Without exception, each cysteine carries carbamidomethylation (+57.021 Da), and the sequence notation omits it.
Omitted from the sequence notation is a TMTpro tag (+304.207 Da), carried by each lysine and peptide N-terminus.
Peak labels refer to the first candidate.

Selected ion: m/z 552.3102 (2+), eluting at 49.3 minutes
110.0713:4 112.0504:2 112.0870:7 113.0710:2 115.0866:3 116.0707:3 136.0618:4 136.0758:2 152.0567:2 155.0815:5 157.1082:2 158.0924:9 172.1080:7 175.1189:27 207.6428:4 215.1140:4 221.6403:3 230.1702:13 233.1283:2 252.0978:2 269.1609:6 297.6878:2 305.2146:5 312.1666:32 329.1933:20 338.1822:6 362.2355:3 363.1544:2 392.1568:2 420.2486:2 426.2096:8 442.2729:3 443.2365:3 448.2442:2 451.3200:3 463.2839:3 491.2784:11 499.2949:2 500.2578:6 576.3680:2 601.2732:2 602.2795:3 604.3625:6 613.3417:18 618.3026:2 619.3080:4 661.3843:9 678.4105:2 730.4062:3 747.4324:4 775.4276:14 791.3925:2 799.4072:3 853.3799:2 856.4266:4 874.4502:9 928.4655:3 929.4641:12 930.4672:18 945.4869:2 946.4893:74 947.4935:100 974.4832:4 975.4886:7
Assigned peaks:
- y1 +R, 175.1189
- y3 +PG, 329.1933
- y4 +N, 443.2365
- y5 +G, 500.2578
- y6 +I, 613.3417
- b1 +G, 362.2355
- b2 +E, 491.2784
- b3 +I, 604.3625
- b4 +G, 661.3843
- b5 +N, 775.4276
- y1-H2O, 157.1082
- y1-NH3, 158.0924
- y2-NH3, 215.1140
- y3-NH3, 312.1666
- y4-NH3, 426.2096
- a2, 463.2839
- a3, 576.3680
- a5, 747.4324
- imm. R-NH3, 112.0870
- intact tag, 305.2146
Best candidate: GEIGNPGR, confident
Modifications: only the fixed ones
Chemical formula: C40[13C]7H79N13[15N]2O15
Precursor mass error: +0.3 ppm
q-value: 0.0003
Source protein: Collagen alpha-2(I) chain (COL1A2, P08123)
Position in protein: 664-671
Species: Homo sapiens
Precursor neutral mass: 1102.606 Da
Order not shown by the fragments: P6-G7

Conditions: The sample under study is from Homo sapiens. Cardiomyocytes were lysed in SDS, reduced, alkylated, digested with trypsin, labelled with TMTpro, pooled and split into 20 high-pH fractions. FFPE heart tissue was digested label-free. Both were run on nanoLC C18 with Orbitrap Exploris 480 DDA. Protease: trypsin. The peptide ions were fragmented by HCD; the mass spectrometer was Orbitrap Exploris 480.